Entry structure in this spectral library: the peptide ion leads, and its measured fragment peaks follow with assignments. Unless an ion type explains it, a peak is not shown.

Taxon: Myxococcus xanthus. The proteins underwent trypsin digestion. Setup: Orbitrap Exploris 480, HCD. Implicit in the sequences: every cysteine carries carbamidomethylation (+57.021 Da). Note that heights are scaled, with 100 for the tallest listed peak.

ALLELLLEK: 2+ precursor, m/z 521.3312
- 356.220|23 internal LLE
- 389.239|22 y3
- 469.301|19 internal LLEL
- 502.323|17 y4
- 615.405|39 y5
- 744.452|65 y6
- 857.535|100 y7
Match probability: 0.99

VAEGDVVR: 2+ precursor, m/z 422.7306
- 257.161|3 y2-NH3
- 274.187|12 y2
- 373.255|16 y3
- 488.284|6 y4
- 545.304|48 y5
- 656.336|8 y6-H2O
- 674.346|100 y6
- 745.384|79 y7
Match probability: 0.99

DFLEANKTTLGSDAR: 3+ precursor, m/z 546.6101
- 263.102|78 b2
- 505.235|100 b4
- 523.263|20 y10-NH3^2+
- 567.301|50 b10^2+
- 618.320|53 y6
- 622.820|21 y12-H2O^2+
- 631.818|48 y12^2+
- 688.361|47 y13^2+
- 719.366|46 y7
- 820.416|62 y8
Match probability: 0.99

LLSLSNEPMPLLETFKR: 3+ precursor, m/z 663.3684
- 296.197|23 b3-H2O
- 314.209|28 b3
- 331.124|18 internal SNE
- 502.301|54 y8^2+
- 551.334|16 y4
- 616.347|54 y10^2+
- 671.861|15 y11-H2O^2+
- 680.373|22 y5
- 737.879|12 y12^2+
- 757.404|12 b7
- 772.391|7 y13-H2O^2+
- 772.896|13 y13-NH3^2+
- 781.407|51 y13^2+
- 793.459|27 y6
- 837.952|9 y14^2+
- 838.454|11 y14^2+ iso1
- 872.455|8 y15-H2O^2+
- 872.960|12 y15-NH3^2+
- 881.465|57 y15^2+
- 906.546|8 y7
- 938.018|8 y16^2+
- 985.514|6 b9
- 1003.595|88 y8
- 1134.629|11 y9
- 1231.688|100 y10
- 1360.747|8 y11
Match probability: 0.99

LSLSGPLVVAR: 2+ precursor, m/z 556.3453
- 270.145|4 internal SLS-H2O
- 288.157|4 internal SLS
- 296.197|17 b3-H2O
- 327.719|10 y6^2+
- 345.224|12 y3
- 355.198|3 internal LSGP
- 356.229|5 y7^2+
- 383.230|3 b4-H2O
- 401.240|4 b4
- 444.294|8 y4
- 447.283|3 y9-H2O^2+
- 456.287|3 y9^2+
- 490.800|3 y10-H2O^2+
- 547.344|4 precursor-H2O^2+
- 654.432|36 y6
- 711.452|60 y7
- 780.474|3 y8-H2O
- 798.483|100 y8
- 911.567|31 y9
- 980.585|3 y10-H2O
- 998.599|26 y10
Match probability: 0.99

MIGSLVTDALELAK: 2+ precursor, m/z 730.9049
- 300.155|13 internal DAL
- 371.174|13 b4-H2O
- 389.185|15 b4
- 573.364|11 y5
- 644.400|12 y6
- 759.424|24 y7
- 860.473|78 y8
- 959.534|72 y9
- 1072.625|18 y10
- 1216.680|100 y12
Match probability: 0.99